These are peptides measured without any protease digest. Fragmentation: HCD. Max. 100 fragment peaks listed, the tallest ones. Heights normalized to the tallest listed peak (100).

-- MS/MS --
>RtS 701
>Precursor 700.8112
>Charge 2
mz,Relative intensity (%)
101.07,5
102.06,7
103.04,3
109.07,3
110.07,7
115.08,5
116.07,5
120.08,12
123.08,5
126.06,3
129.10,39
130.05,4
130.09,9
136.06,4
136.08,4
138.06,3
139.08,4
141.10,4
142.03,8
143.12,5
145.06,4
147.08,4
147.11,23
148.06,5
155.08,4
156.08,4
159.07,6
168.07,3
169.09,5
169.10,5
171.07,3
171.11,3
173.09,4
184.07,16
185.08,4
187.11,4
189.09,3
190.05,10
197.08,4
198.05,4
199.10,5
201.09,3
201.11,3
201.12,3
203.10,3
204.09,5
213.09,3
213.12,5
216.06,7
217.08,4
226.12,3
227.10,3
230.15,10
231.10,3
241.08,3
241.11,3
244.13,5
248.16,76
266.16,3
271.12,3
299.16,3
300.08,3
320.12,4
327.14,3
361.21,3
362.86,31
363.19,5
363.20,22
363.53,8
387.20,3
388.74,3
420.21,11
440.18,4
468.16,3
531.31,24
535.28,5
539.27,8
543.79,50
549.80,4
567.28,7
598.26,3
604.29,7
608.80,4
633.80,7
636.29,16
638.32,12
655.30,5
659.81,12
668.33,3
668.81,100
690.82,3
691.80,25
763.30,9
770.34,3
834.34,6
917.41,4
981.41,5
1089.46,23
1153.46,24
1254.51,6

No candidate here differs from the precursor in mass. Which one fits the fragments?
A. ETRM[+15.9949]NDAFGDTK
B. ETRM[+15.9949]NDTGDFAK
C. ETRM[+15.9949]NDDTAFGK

Final answer: A, ETRM[+15.9949]NDAFGDTK. Count of matched b and y ions: 14 for A, 7 for B and 7 for C.

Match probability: 0.99
Ions assigned:
- y1, 147.11
- y2, 248.16
- y3, 363.19
- y4, 420.21
- y5, 567.28
- y6, 638.32
- y11^2, 636.29
- b2, 231.10
- b3, 387.20
- b6, 763.30
- b7, 834.34
- b8, 981.41
- b10, 1153.46
- b11, 1254.51
- y1-18, 129.10
- y1-17, 130.09
- y2-18, 230.15
- y11-64^2, 604.29
- b2-18, 213.09
- b7-64, 770.34
- b8-64, 917.41
- b10-64, 1089.46
- a1, 102.06
- a2, 203.10
- parent-64^2, 668.81
- parent-18^2, 691.80
- int FGD, 320.12
- F immonium, 120.08